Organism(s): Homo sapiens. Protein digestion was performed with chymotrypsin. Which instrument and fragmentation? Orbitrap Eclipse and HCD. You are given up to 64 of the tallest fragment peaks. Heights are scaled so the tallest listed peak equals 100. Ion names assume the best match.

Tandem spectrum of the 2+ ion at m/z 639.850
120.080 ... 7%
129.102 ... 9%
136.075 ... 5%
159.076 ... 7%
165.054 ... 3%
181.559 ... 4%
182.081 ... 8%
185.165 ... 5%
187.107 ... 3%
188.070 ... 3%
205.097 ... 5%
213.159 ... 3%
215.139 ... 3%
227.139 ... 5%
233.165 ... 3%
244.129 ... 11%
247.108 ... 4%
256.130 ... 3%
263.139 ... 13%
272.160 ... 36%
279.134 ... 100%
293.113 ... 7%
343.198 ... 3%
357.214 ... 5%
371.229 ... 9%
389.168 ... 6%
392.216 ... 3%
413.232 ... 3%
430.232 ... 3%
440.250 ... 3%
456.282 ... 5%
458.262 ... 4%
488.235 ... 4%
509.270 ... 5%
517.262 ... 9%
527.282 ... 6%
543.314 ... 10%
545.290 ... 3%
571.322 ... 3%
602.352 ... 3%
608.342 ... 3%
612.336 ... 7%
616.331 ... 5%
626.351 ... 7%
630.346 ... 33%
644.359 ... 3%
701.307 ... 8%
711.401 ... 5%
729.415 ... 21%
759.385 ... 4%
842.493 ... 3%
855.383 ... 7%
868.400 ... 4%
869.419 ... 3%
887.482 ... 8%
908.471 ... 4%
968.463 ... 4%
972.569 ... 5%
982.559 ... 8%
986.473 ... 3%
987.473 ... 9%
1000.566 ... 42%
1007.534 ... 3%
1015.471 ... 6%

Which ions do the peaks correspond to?
182.081 y1
279.134 y2
392.216 y3
908.471 y8
1007.534 y9
159.076 b2
272.160 b3
371.229 b4
458.262 b5
545.290 b6
644.359 b7
759.385 b8
887.482 b9
1000.566 b10
440.250 b5-H2O
527.282 b6-H2O
626.351 b7-H2O
982.559 b10-H2O
972.569 a10
185.165 int. IV-CO
187.107 int. VS
213.159 int. IV
244.129 int. DK
343.198 int. VDK
357.214 int. DKI
389.168 int. SSVD
430.232 int. SVDK
456.282 int. VDKI
136.075 imm Y

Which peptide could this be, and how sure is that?
SAIVSSVDKIPY (confidence 99%)